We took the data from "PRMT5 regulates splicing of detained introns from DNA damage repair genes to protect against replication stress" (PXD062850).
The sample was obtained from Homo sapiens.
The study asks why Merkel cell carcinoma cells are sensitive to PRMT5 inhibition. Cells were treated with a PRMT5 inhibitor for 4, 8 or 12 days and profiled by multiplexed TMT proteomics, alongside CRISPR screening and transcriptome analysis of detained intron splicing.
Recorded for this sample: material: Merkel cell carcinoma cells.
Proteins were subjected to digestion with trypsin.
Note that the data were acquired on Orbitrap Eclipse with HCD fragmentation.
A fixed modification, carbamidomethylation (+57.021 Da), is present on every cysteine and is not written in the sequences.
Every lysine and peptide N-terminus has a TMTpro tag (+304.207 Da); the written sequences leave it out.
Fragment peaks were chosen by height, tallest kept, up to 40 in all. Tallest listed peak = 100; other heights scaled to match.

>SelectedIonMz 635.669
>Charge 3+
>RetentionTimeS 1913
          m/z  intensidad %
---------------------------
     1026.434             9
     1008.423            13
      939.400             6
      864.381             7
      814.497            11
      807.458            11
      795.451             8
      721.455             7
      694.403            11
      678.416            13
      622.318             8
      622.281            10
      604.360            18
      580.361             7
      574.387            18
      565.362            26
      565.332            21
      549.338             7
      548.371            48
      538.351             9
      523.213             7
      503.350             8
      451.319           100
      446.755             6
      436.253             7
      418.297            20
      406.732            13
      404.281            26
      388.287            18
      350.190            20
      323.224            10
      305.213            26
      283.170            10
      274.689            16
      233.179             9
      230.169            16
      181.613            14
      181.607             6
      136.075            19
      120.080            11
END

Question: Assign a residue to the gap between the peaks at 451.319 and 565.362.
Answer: They sit 114.043 apart, and that matches asparagine (N) (residue mass 114.043).

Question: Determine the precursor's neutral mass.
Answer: 1903.985 Da, where the mass equals 3 times (m/z − 1.00728).

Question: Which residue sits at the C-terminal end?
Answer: Residue: lysine (K).

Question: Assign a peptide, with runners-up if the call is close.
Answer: LM[Oxidation]IEMDGTENK (99%)

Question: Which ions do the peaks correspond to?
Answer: tag ion 305.213; b1 418.297; y1 451.319; b2 565.332; y2 565.362; b3 678.416; y3 694.403; y4 795.451; b4 807.458

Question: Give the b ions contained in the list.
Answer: b1, b2, b3 and b4.

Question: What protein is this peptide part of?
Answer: Alpha-enolase (ENO1, P06733), residues 93 to 103.